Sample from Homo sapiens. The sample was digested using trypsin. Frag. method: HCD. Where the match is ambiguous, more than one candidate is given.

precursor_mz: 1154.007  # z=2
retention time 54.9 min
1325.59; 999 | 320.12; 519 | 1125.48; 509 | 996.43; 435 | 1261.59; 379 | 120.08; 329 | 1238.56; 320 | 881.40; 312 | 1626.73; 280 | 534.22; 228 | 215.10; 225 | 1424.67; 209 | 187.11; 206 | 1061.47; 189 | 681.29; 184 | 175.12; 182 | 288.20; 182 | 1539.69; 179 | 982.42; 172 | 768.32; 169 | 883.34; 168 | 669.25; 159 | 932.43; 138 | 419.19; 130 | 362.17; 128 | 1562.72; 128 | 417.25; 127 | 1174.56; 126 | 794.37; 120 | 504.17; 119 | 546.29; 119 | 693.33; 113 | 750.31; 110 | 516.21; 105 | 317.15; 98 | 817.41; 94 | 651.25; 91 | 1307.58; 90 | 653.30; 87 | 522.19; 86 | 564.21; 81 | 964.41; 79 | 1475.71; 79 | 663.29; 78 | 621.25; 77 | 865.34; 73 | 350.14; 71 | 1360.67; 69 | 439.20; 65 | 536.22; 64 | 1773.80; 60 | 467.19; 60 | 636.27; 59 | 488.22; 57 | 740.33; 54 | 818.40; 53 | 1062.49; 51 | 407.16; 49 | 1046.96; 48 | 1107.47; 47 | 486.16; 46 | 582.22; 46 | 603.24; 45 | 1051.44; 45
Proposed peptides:
  DVFGDFSDVSLEDSTM(ox)EEIR (prob. 0.99)
PTMs: oxidation on M16 | Formula: C97H147N23O40S | Calculated mass: 2305.9896 Da | Explained intensity: 86% | Taxon: Homo sapiens | Order not fixed by the main ion series: D1-V2
Matched peaks:
120.08 imm F
175.12 y1
187.11 a2
215.10 b2
288.20 y2
320.12 internal FGD
350.14 internal DFS
362.17 b3
407.16 internal GDFS
417.25 y3
419.19 b4
467.19 internal FGDF
516.21 b5-H2O
534.22 b5
546.29 y4
653.30 a6
681.29 b6
693.33 y5
740.33 a7
750.31 b7-H2O
768.32 b7
794.37 y6
817.41 y7-CH4SO
865.34 b8-H2O
881.40 y7
883.34 b8
932.43 y8-CH4SO
964.41 b9-H2O
982.42 b9
996.43 y8
1046.96 y18²⁺
1051.44 b10-H2O
1061.47 y9-CH4SO
1107.47 y9-H2O
1125.48 y9
1174.56 y10-CH4SO
1238.56 y10
1261.59 y11-CH4SO
1307.58 y11-H2O
1325.59 y11
1360.67 y12-CH4SO
1424.67 y12
1539.69 y13
1562.72 y14-CH4SO
1626.73 y14
1773.80 y15